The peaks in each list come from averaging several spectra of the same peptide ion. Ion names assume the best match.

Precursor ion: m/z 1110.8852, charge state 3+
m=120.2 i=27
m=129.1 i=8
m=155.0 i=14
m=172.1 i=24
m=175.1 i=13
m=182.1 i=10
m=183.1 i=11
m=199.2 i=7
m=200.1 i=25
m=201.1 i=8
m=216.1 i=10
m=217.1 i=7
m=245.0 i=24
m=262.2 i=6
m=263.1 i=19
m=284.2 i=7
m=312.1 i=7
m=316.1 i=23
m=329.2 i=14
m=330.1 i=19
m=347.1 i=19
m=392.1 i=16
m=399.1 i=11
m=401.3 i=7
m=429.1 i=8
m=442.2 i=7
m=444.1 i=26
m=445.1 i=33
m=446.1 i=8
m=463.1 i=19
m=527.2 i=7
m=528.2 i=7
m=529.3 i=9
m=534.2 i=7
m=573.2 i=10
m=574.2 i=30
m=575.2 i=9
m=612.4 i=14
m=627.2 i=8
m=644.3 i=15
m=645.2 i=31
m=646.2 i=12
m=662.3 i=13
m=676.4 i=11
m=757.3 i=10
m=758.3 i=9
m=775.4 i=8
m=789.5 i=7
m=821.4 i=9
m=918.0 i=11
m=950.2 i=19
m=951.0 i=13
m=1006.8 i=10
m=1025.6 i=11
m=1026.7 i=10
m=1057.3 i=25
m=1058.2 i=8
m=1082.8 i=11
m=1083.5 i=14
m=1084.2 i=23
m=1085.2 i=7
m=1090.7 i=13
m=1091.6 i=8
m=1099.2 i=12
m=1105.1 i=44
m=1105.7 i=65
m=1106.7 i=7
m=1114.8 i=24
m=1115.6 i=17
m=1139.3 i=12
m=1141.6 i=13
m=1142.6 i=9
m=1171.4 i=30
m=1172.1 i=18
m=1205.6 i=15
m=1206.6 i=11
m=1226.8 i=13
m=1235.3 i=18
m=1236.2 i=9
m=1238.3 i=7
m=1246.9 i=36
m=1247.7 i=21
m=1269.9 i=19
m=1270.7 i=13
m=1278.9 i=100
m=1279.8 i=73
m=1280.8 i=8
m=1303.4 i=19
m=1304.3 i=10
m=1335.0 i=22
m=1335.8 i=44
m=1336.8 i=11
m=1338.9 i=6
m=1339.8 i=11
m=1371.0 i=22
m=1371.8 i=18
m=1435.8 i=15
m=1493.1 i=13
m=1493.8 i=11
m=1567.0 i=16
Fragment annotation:
F immonium	120.2
a2	172.1
y1	175.1
b2-H2O	182.1
b2-NH3	183.1
b2	200.1
b3-H2O	329.2
b3-NH3	330.1
b3	347.1
y3	401.3
b4-H2O	444.1
b4-NH3	445.1
b4-NH3 isotope	446.1
y4	529.3
b5-H2O	573.2
b5-NH3	574.2
b5-NH3 isotope	575.2
b6-H2O	644.3
b6-NH3	645.2
b6-NH3 isotope	646.2
b6	662.3
y5	676.4
b7-H2O	757.3
b7	775.4
y6	789.5
b17++	918.0
y16++	950.2
y17++	1006.8
y18++	1057.3
y9	1090.7
y9 isotope	1091.6
precursor-H2O+++	1105.1
y19++	1114.8
y20++	1171.4
y10	1205.6
y10 isotope	1206.6
y21++	1235.3
y22++	1278.9
y24++	1371.0
y26++	1493.1
Potential peptides:
1) QAFDEAISQLDTLGEESYKDSTLIM(ox)QLLR 0.99
Mods: oxidation on M25
Elemental formula: C144H232N36O52S
Theoretical neutral mass: 3329.6337 Da
Intensity explained: 46%
Cleavages seen: 19 of 28
Residues whose order the peaks leave open: Q1-A2, D4-E5, G14-S17, Y18-K19, S21-L23

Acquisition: The sample derives from Zea mays. Fragment ions were generated by HCD. Fragment m/z values are accurate only to about 0.5.